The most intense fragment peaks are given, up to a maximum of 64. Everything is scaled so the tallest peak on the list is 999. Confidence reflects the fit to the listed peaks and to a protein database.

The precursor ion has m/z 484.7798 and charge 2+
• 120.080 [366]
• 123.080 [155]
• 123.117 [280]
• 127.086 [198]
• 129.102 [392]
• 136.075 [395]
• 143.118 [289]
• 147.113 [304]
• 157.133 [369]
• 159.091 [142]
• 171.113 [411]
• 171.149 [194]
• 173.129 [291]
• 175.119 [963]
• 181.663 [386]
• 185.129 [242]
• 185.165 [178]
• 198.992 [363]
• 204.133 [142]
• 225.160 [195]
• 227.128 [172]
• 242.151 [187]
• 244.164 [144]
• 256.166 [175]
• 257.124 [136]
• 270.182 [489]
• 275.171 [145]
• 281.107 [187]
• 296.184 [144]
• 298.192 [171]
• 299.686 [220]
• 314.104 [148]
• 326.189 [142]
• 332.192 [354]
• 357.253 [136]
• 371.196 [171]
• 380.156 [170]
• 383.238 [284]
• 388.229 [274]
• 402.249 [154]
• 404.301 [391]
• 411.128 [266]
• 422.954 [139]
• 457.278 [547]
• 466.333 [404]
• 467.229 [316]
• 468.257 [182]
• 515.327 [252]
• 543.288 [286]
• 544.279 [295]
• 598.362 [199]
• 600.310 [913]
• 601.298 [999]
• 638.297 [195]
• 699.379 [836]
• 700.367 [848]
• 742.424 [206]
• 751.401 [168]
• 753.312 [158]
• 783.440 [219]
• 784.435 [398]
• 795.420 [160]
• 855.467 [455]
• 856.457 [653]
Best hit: IGVVGPNGAGK
Est. probability: 99%
PTMs: none
Precursor error: -0.0 ppm
Share of listed intensity explained: 26%
Bond coverage: 9 of 10
Neutral mass: 967.545 Da
Peak annotations:
ion	m/z
y1-H2O	129.102
a2	143.118
y1	147.113
b2	171.113
y2	204.133
int. GVV	256.166
b3	270.182
y3	275.171
y4	332.192
y6	543.288
y7	600.310
y8	699.379
y10	855.467

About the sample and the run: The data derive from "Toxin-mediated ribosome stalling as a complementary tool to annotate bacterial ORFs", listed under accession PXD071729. Sampled organism(s): Mycobacterium tuberculosis H37Rv. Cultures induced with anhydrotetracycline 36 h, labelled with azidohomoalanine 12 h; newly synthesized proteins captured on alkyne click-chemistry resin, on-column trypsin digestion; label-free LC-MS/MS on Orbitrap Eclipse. The proteins had been digested by trypsin. The mass spectrometer was Orbitrap Eclipse.